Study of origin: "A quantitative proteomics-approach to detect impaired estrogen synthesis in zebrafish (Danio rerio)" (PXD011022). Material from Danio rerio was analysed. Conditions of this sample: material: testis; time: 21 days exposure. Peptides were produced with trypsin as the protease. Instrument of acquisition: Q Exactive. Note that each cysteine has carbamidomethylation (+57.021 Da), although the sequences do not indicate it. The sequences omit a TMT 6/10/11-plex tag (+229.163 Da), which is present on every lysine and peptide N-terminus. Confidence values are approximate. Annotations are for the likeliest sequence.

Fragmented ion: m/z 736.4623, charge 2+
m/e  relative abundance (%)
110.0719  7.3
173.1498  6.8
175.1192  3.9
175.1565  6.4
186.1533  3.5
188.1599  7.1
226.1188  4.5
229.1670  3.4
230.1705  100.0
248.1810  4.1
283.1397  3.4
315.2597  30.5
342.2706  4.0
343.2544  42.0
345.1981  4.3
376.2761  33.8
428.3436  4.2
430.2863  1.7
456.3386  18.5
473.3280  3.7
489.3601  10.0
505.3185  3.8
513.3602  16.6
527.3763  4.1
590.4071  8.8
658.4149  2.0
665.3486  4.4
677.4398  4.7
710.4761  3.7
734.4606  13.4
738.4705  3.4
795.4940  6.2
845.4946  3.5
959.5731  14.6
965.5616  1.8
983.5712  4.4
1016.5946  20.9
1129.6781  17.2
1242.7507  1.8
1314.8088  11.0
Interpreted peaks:
376.2761  y1 +K
489.3601  y2 +I
590.4071  y3 +T
677.4398  y4 +S
734.4606  y5 +G
959.5731  y7 +PQ
1016.5946  y8 +G
1129.6781  y9 +L
343.2544  b1 +I
456.3386  b2 +L
513.3602  b3 +G
738.4705  b5 +PQ
795.4940  b6 +G
983.5712  b8 +ST
845.4946  y6-NH3
965.5616  b8-H2O
315.2597  a1
428.3436  a2
710.4761  a5
226.1188  int(PQ)
283.1397  int(GPQ)
230.1705  whole tag
Putative peptide: ILGPQGSTIK
P(correct): 0.99
PTMs: only the fixed ones | Monoisotopic mass: 1470.9176 Da | Error: -5.1 ppm | Matched intensity: 81% | Bonds covered: 8 of 9 | Protein match: KH domain-containing, RNA-binding, signal transduction-associated protein 1 (khdrbs1a, Q6NW56) | Position in protein: 89-98 | Species: Danio rerio | Residues whose order the peaks leave open: P4-Q5